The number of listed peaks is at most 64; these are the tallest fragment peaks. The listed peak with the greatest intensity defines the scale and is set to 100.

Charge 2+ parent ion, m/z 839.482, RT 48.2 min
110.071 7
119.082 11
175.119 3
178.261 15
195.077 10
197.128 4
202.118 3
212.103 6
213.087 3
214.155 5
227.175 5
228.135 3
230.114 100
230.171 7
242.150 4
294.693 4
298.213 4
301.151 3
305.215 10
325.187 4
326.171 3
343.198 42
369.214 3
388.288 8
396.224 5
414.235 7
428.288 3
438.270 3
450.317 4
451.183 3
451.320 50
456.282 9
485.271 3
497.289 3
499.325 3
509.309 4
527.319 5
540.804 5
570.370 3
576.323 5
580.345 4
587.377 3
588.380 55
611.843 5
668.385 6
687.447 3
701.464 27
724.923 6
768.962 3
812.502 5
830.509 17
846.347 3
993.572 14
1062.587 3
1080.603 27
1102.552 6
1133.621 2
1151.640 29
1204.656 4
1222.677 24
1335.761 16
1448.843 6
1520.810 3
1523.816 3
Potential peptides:
1) TQILAASYELHK(tmtpro) (confidence 0.99)
Modifications: a TMTpro tag on K12
Formula: C70[13C]7H125N17[15N]2O22
Calculated mass: 1676.9422 Da
Intensity explained: 82%
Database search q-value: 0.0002
From protein: Spectrin beta chain, non-erythrocytic 1 (Sptbn1, Q62261)
Protein positions: 1798-1809
Organism: Mus musculus
Measured neutral mass: 1676.949 Da
Residues whose order the peaks leave open: T1-Q2
What each peak is:
110.071 7 H immonium
119.082 11 ?
175.119 3 ?
178.261 15 ?
195.077 10 ?
197.128 4 ?
202.118 3 a2
212.103 6 b2-H2O
213.087 3 b2-NH3
214.155 5 internal QI-CO
227.175 5 internal IL
228.135 3 ?
230.114 100 b2
230.171 7 ?
242.150 4 internal QI
294.693 4 ?
298.213 4 internal ILA
301.151 3 ?
305.215 10 tag ion
325.187 4 b3-H2O
326.171 3 b3-NH3
343.198 42 b3
369.214 3 ?
388.288 8 ?
396.224 5 ?
414.235 7 ?
428.288 3 a4
438.270 3 b4-H2O
450.317 4 ?
451.183 3 internal ASYE
451.320 50 y1
456.282 9 b4
485.271 3 ?
497.289 3 ?
499.325 3 a5
509.309 4 b5-H2O
527.319 5 b5
540.804 5 y6++
570.370 3 y2-H2O
576.323 5 y7++
580.345 4 b6-H2O
587.377 3 ?
588.380 55 y2
611.843 5 y8++
668.385 6 y9++
687.447 3 ?
701.464 27 y3
724.923 6 y10++
768.962 3 ?
812.502 5 y4-H2O
830.509 17 y4
846.347 3 ?
993.572 14 y5
1062.587 3 y6-H2O
1080.603 27 y6
1102.552 6 ?
1133.621 2 y7-H2O
1151.640 29 y7
1204.656 4 y8-H2O
1222.677 24 y8
1335.761 16 y9
1448.843 6 y10
1520.810 3 ?
1523.816 3 ?

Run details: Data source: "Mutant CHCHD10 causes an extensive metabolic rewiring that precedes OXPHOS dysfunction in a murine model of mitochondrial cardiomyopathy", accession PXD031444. The biological source of the sample is Mus musculus. Proteolysis was carried out with trypsin. Tandem mass spectra were obtained on Orbitrap Fusion Lumos by means of HCD fragmentation.